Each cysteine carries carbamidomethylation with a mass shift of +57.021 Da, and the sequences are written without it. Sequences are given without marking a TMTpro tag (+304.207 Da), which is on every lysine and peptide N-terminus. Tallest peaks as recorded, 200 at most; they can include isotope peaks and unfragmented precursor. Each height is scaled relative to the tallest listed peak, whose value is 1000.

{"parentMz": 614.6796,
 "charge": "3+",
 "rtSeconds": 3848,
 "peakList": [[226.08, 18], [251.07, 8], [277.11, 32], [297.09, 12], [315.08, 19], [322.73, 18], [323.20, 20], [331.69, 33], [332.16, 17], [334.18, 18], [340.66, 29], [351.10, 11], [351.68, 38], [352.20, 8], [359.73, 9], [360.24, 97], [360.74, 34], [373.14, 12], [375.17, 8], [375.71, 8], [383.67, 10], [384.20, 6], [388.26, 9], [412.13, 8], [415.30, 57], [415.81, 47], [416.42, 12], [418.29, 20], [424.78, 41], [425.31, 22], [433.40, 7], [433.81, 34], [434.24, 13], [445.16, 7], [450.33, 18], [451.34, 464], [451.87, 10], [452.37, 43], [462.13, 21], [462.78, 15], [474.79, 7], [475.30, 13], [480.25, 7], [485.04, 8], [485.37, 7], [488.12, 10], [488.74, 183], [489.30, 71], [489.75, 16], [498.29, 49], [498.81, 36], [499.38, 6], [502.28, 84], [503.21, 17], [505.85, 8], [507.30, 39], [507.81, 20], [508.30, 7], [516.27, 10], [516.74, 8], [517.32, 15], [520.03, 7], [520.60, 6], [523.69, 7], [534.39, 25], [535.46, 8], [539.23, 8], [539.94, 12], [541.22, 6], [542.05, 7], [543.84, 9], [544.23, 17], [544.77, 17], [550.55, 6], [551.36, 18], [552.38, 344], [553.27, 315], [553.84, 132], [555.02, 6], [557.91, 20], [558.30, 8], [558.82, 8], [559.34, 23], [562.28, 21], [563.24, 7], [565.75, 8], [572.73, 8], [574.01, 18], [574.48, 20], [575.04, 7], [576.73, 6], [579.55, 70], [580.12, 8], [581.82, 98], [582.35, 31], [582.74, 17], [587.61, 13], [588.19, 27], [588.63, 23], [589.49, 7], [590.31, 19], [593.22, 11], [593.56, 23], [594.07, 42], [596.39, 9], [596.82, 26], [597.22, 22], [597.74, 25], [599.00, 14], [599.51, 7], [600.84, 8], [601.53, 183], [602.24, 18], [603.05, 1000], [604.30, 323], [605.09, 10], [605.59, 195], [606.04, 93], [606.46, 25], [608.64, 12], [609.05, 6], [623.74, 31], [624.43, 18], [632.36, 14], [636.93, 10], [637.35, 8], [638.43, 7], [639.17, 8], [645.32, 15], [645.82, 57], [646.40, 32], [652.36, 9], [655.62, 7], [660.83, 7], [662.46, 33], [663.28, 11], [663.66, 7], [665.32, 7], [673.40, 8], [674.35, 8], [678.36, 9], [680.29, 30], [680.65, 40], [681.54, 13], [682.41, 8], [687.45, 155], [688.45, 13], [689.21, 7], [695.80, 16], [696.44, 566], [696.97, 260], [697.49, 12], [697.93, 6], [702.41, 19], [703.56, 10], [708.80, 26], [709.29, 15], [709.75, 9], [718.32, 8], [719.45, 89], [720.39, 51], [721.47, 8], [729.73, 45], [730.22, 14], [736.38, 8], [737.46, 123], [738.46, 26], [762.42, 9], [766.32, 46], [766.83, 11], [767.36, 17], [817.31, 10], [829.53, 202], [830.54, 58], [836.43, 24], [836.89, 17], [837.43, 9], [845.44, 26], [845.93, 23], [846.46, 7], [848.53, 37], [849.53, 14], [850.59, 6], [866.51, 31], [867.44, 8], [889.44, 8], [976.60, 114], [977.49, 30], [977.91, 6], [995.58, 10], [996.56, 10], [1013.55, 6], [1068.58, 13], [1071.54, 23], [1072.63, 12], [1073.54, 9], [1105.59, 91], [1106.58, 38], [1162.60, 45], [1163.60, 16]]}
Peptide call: LGEPQFEGQTK
How sure: 0.99
Precursor mass error: -0.6 ppm | Share of listed intensity explained: 40% | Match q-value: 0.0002 | Taxon: Streptomyces formicae | Order not fixed by the main ion series: L1-E3, P4-Q5
Assignments:
696.44	b10 2+
451.34	y1
552.38	y2
604.30	b3
829.53	b5
488.74	b6 2+
687.45	b10-H2O 2+
737.46	y4
976.60	b6
581.82	b8 2+
1105.59	b7
719.45	y4-H2O
830.54	b5 13C
415.30	b5 2+
645.82	b9 2+
1162.60	b8
507.30	y6 2+
1106.58	b7 13C
848.53	y5-H2O
433.81	y5 2+
662.46	y3-H2O
866.51	y5
977.49	b6 13C
738.46	y4 13C
534.39	y2-H2O
1163.60	b8 13C
849.53	y5-H2O 13C
663.28	y3-H2O 13C
867.44	y5 13C
535.46	y2-H2O 13C

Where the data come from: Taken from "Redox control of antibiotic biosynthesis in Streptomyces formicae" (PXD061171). Taxon: Streptomyces formicae. Experimental condition: material: whole-cell biomass; medium: SFM agar; time: 5 days growth. Protease: trypsin. Data were collected with CID fragmentation on Orbitrap Eclipse. Fragments were measured at unit resolution, so match them within 0.5 m/z.